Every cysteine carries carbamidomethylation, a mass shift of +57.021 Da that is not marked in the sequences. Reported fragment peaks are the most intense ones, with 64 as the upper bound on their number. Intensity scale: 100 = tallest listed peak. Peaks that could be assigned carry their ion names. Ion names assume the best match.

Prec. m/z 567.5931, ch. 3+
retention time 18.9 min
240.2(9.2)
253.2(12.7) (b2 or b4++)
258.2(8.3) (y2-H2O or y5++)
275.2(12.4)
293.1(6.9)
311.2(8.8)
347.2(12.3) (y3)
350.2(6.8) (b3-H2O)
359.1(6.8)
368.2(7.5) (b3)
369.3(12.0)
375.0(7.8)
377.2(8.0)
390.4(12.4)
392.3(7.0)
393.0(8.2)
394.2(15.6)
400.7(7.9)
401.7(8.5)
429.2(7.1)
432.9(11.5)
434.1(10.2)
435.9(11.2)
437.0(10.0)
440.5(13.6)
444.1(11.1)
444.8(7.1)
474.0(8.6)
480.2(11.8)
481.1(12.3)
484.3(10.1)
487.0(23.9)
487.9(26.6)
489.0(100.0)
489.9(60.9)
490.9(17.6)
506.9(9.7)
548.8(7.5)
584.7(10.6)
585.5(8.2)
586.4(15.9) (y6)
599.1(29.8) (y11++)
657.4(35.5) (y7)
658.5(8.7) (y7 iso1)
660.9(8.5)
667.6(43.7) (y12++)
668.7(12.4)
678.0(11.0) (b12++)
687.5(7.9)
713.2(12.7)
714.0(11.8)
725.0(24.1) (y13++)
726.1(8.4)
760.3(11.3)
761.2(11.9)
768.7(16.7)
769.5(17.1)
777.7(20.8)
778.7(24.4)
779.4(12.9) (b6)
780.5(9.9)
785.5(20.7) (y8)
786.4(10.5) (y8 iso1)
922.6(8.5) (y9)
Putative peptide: DHDHHHHQAAPAAEK (prob. 99%)
Calculated monoisotopic mass: 1699.7564 Da | Matched intensity: 28% | Taxon: Bdellovibrio bacteriovorus | Peptide ends: one end was not made by the enzyme | Order not fixed by the main ion series: D1-H2, A10-A12, A13-K15

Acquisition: Conditions of this sample: organism: Bdellovibrio bacteriovorus; material: cells; extract: sucrose gradient top fraction (soluble cytosolic proteins); method: LTQ Orbitrap Velos, CID, 120 min stepped gradient. The peptides result from digestion with trypsin. Fragmentation | CID. The fragment scans are low resolution (about ±0.5 m/z).